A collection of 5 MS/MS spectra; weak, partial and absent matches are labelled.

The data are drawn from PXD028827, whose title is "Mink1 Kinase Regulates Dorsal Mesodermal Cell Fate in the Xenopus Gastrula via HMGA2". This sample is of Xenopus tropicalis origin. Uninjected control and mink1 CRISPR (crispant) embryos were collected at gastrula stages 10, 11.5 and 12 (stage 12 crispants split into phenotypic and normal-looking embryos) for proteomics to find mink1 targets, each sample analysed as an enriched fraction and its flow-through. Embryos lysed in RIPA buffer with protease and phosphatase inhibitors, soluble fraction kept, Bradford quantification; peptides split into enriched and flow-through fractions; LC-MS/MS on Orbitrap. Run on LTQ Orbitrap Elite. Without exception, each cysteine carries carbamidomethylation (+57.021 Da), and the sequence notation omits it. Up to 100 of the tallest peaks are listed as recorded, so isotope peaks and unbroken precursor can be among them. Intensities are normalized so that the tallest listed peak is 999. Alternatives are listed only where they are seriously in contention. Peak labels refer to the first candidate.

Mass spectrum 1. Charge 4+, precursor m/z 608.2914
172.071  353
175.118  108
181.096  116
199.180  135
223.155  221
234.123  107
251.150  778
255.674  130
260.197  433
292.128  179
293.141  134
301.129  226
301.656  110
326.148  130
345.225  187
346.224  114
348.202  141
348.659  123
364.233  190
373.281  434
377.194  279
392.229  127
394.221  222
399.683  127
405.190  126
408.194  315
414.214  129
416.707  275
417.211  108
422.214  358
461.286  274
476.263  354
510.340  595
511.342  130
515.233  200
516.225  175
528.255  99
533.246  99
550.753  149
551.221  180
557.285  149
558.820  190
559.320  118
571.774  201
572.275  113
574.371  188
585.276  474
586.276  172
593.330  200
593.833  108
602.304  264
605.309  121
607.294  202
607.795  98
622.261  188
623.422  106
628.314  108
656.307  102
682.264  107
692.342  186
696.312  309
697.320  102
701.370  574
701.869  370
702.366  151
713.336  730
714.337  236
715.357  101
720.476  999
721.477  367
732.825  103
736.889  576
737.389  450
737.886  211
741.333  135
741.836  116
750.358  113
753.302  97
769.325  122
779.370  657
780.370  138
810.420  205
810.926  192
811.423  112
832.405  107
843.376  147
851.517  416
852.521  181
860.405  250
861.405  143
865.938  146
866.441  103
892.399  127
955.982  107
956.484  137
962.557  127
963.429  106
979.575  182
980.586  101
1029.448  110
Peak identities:
260.20	y2
373.28	y3
510.34	y4
255.67	y4²⁺
623.42	y5
720.48	y6
851.52	y7
979.58	y8
558.82	y9²⁺
750.36	y12²⁺
172.07	b2
422.21	b4
585.28	b5
293.14	b5²⁺
713.34	b6
860.41	b7
962.56	y8-NH3
593.33	y10-H3PO4²⁺
701.37	y12-H3PO4²⁺
736.89	y13-H3PO4²⁺
810.42	y14-H3PO4²⁺
955.98	y16-H3PO4²⁺
405.19	b4-NH3
696.31	b6-NH3
348.66	b6-NH3²⁺
843.38	b7-NH3
741.33	b13-H3PO4²⁺
394.22	a4
557.29	a5
832.41	a7
223.16	internal LH-CO
251.15	internal LH
292.13	internal YQ
301.13	internal HY
348.20	internal PIH
364.23	internal IHL
414.21	internal LHY
461.29	internal PIHL
528.26	internal NLHY
574.37	internal PIHLI
511.34	y4 13C
559.32	y9²⁺ 13C
586.28	b5 13C
593.83	y10-H3PO4²⁺ 13C
697.32	b6-NH3 13C
701.87	y12-H3PO4²⁺ 13C
702.37	y12-H3PO4²⁺ 13C2
714.34	b6 13C
721.48	y6 13C
737.39	y13-H3PO4²⁺ 13C
737.89	y13-H3PO4²⁺ 13C2
741.84	b13-H3PO4²⁺ 13C
810.93	y14-H3PO4²⁺ 13C
811.42	y14-H3PO4²⁺ 13C2
852.52	y7 13C
861.41	b7 13C
956.48	y16-H3PO4²⁺ 13C
980.59	y8 13C
Top hit: GNLHYQFASES[+79.9663]HQMPIHLIK
P(correct): 65%
Not ruled out: GNLHYQFAS[+79.9663]ESHQMPIHLIK (30%)

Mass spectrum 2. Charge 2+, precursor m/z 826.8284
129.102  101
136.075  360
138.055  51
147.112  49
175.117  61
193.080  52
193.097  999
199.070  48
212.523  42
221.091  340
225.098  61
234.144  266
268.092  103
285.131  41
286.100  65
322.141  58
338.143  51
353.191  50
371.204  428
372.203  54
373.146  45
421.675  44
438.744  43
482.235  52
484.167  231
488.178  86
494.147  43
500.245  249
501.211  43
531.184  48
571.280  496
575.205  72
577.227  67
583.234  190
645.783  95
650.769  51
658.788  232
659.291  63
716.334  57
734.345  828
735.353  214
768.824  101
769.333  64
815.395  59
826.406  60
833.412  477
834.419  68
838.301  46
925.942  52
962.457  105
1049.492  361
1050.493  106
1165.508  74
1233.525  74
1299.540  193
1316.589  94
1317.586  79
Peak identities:
147.11	y1
234.14	y2
371.20	y3
500.25	y4
571.28	y5
734.35	y6
833.41	y7
962.46	y8
1049.49	y9
221.09	b2
322.14	b3
129.10	y1-H2O
353.19	y3-H2O
482.24	y4-H2O
716.33	y6-H2O
815.40	y7-H2O
1233.53	y11-H3PO4
193.10	a2
225.10	internal HS
338.14	internal AEH
501.21	internal YAEH
136.08	Y immonium
372.20	y3 13C
735.35	y6 13C
834.42	y7 13C
1050.49	y9 13C
Top hit: GYTS[+79.9663]DSEVYAEHSK
P(correct): 90%
Not ruled out: GYT[+79.9663]SDSEVYAEHSK (5%)

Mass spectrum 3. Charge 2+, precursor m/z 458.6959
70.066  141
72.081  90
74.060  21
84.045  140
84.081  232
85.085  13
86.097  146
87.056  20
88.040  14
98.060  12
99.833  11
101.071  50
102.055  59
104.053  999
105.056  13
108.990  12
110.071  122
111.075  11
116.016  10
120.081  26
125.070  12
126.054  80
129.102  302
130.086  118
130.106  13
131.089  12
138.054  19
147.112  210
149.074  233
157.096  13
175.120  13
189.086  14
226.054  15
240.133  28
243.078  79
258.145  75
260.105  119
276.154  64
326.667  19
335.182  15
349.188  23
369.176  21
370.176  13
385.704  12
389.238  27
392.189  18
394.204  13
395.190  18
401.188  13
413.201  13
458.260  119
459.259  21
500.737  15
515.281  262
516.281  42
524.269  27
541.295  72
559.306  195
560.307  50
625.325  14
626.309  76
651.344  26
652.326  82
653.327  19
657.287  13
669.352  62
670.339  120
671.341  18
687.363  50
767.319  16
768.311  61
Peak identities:
147.11	y1
276.15	y2
389.24	y3
657.29	y5
260.11	b2
129.10	y1-H2O
130.09	y1-NH3
258.15	y2-H2O
458.26	y4-H2O
559.31	y5-H3PO4
687.36	y6-H3PO4
768.31	y6-NH3
243.08	b2-NH3
84.05	E-H2O immonium
84.08	K-NH3 immonium
86.10	L/I immonium
101.07	Q immonium
102.06	E immonium
104.05	M immonium
85.09	K-NH3 immonium 13C
105.06	M immonium 13C
130.11	y1-H2O 13C
131.09	y1-NH3 13C
459.26	y4-H2O 13C
560.31	y5-H3PO4 13C
Top hit: MQT[+79.9663]SLEK
P(correct): 50%
Not ruled out: MQTS[+79.9663]LEK (45%)

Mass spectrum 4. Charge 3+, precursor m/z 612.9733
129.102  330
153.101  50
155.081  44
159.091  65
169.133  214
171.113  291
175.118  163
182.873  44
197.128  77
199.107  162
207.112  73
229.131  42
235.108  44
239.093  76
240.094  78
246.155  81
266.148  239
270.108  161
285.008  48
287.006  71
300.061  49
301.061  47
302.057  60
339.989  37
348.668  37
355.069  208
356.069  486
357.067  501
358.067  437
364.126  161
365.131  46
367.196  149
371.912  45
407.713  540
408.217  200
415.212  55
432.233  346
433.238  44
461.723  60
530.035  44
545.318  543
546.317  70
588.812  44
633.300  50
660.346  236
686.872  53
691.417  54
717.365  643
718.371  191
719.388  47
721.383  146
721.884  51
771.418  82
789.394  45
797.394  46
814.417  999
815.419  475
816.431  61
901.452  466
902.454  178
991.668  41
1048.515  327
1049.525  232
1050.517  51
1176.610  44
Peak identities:
175.12	y1
246.16	y2
432.23	y3
545.32	y4
660.35	y5
717.37	y6
814.42	y7
407.71	y7²⁺
901.45	y8
1048.52	y9
1176.61	y10
588.81	y10²⁺
686.87	y12²⁺
199.11	b2
789.39	b7
229.13	y2-NH3
415.21	y3-NH3
797.39	y7-NH3
721.38	y13-H3PO4²⁺
367.20	b4-H3PO4
691.42	b7-H3PO4
171.11	a2
155.08	internal PG
169.13	internal PV-CO
197.13	internal PV
207.11	internal FS-CO
235.11	internal FS
270.11	internal PGD
364.13	internal PVS[+79.9663]
159.09	W immonium
365.13	internal PVS[+79.9663] 13C
408.22	y7²⁺ 13C
433.24	y3 13C
546.32	y4 13C
718.37	y6 13C
721.88	y13-H3PO4²⁺ 13C
815.42	y7 13C
816.43	y7 13C2
902.45	y8 13C
1049.53	y9 13C
1050.52	y9 13C2
Top hit: TPVS[+79.9663]PVKFSPGDIWAR
P(correct): 99%
Not ruled out: none

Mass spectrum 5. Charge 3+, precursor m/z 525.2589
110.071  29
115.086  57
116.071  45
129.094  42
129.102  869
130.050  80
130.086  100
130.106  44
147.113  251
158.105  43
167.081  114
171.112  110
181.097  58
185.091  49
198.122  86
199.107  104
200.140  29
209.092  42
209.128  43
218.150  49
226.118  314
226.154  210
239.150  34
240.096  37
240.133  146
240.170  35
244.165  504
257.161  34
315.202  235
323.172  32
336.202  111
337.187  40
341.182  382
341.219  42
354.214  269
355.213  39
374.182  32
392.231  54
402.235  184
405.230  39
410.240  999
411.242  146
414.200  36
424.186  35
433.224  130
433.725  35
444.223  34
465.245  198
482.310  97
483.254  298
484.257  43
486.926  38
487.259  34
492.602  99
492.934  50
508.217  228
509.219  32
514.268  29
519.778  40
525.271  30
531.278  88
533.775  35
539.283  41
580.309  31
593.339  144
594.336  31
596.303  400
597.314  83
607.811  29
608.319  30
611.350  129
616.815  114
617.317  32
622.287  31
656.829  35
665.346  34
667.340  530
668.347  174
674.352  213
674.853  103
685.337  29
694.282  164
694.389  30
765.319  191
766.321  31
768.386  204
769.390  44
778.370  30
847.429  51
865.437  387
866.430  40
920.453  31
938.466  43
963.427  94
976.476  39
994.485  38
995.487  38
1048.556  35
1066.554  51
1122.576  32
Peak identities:
147.11	y1
244.17	y2
508.22	y4
694.28	y6
765.32	y7
963.43	y9
226.15	b2
354.21	b3
482.31	b4
611.35	b5
405.23	b7²⁺
1066.55	b10
533.78	b10²⁺
129.10	y1-H2O
130.09	y1-NH3
410.24	y4-H3PO4
539.28	y5-H3PO4
596.30	y6-H3PO4
667.34	y7-H3PO4
768.39	y8-H3PO4
865.44	y9-H3PO4
433.22	y9-H3PO4²⁺
994.49	y10-H3PO4
1122.58	y11-H3PO4
674.35	y13-H3PO4²⁺
209.13	b2-NH3
336.20	b3-H2O
337.19	b3-NH3
593.34	b5-H2O
616.82	b12-H3PO4²⁺
665.35	b13-H3PO4²⁺
492.60	parent-H3PO4³⁺
171.11	internal PT-CO
181.10	internal PT-H2O
198.12	internal PQ-CO
199.11	internal PT
226.12	internal PQ
257.16	internal QK
483.25	internal PQKE
580.31	internal PQKEP
130.11	y1-H2O 13C
355.21	b3 13C
411.24	y4-H3PO4 13C
433.73	y9-H3PO4²⁺ 13C
484.26	internal PQKE 13C
492.93	parent-H3PO4³⁺ 13C
509.22	y4 13C
594.34	b5-H2O 13C
597.31	y6-H3PO4 13C
617.32	b12-H3PO4²⁺ 13C
668.35	y7-H3PO4 13C
674.85	y13-H3PO4²⁺ 13C
766.32	y7 13C
769.39	y8-H3PO4 13C
866.43	y9-H3PO4 13C
995.49	y10-H3PO4 13C
Top hit: KPQKEPTAGEPS[+79.9663]PK
P(correct): 99%
Not ruled out: none